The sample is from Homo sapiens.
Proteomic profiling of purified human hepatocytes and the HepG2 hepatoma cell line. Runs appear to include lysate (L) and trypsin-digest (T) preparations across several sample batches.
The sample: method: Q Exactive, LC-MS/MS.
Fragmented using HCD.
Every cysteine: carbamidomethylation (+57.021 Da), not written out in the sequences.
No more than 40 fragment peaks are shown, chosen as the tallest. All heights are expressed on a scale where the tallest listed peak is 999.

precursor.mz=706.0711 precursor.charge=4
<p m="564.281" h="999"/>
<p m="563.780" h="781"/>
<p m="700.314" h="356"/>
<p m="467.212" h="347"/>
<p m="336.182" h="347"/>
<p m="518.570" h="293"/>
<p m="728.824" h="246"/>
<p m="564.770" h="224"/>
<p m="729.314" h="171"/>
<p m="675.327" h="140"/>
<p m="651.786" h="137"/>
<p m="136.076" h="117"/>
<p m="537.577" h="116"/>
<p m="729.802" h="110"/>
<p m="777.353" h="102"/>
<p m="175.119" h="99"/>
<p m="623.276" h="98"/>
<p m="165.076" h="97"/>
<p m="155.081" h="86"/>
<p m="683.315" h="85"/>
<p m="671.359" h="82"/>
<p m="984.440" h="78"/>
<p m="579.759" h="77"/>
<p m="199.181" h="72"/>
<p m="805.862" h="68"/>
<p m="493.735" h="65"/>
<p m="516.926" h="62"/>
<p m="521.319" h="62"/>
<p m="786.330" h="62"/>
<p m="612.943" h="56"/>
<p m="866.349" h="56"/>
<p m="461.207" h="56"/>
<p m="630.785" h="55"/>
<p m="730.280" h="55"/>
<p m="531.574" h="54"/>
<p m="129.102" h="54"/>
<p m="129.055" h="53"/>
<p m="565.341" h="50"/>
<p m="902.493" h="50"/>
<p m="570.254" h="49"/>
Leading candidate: QRLEHSSFPEGPGPGSGDEAN[+0.9840]GPRGER, strong, 90%
Chemical formula: C116H177N39O44; Calculated mass: 2820.2812 Da; Protein's organism: Homo sapiens; Residues whose order the peaks leave open: Q1-F8, P9-E10, G17-D18, E19-N21, G22-E26
Identified fragments:
700.31: y(14)++
467.21: y(14)+++
336.18: y(6)++
518.57: y(16)+++
728.82: y(15)++
651.79: y(13)++
537.58: y(17)+++
777.35: y(16)++
175.12: y(1)
623.28: y(12)++
155.08: internal GP
671.36: y(6)
579.76: y(11)++
805.86: y(17)++
493.74: y(9)++
612.94: y(19)+++